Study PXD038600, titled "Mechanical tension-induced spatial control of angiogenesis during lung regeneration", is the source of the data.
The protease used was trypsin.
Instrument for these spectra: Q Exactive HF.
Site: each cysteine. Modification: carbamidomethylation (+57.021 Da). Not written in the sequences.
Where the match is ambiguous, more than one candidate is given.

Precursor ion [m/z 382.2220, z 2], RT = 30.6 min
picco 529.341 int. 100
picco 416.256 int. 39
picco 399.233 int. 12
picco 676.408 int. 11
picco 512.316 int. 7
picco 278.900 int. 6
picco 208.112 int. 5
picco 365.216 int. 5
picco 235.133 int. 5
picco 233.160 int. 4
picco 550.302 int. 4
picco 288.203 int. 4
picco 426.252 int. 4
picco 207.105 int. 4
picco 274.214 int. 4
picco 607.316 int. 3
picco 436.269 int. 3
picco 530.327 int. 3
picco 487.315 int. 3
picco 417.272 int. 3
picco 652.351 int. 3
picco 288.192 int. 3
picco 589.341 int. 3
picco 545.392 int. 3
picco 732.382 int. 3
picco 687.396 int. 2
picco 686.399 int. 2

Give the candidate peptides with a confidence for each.
SFIVAAR
Confidence in the match: fairly high, 85%
Competing matches: another sequence or form (very low, 15%)

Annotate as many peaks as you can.
y4 (416.256), y5 (529.341), y6 (676.408), b6 (589.341), y4-NH3 (399.233), y5-NH3 (512.316)

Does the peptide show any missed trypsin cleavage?
The peptide contains none.